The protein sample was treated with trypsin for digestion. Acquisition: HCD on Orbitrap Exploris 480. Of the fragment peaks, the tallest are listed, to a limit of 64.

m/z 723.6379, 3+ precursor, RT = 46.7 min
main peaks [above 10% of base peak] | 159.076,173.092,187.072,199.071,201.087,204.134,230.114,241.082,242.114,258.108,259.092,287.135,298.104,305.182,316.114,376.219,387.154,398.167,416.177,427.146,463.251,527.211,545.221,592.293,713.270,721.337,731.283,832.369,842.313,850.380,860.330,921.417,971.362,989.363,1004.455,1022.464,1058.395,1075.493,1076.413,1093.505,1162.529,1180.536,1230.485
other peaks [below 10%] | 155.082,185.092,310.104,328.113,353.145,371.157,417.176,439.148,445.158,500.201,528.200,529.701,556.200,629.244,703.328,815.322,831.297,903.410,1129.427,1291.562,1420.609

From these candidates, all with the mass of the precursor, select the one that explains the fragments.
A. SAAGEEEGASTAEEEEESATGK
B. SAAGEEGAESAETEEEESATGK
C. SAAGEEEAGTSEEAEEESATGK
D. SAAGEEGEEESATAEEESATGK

Candidate D. The matched b and y ions number 13 for A, 12 for B, 13 for C and 19 for D.

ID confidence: confident, 99%
Labelled peaks:
- internal AT-H2O, 155.082
- b2, 159.076
- internal AT, 173.092
- internal GE, 187.072
- internal AE, 201.087
- y2, 204.134
- b3, 230.114
- internal EE-H2O, 241.082
- internal AGE, 258.108
- internal EE, 259.092
- b4, 287.135
- internal GEE-H2O, 298.104
- y3, 305.182
- internal GEE, 316.114
- y4, 376.219
- internal AGEE, 387.154
- b5-H2O, 398.167
- b5, 416.177
- y8-NH3^2+, 417.176
- internal EEGE, 445.158
- y5, 463.251
- b6-H2O, 527.211
- b6, 545.221
- y6, 592.293
- y7-H2O, 703.328
- b8-H2O, 713.270
- y7, 721.337
- b8, 731.283
- y8-H2O, 832.369
- b9-H2O, 842.313
- y8, 850.380
- b9, 860.330
- y9-H2O, 903.410
- y9, 921.417
- b10-H2O, 971.362
- b10, 989.363
- y10-H2O, 1004.455
- y10, 1022.464
- b11-H2O, 1058.395
- y11-H2O, 1075.493
- y11, 1093.505
- b12-H2O, 1129.427
- y12-H2O, 1162.529
- y12, 1180.536
- b13-H2O, 1230.485
- y13-H2O, 1291.562
- y14-H2O, 1420.609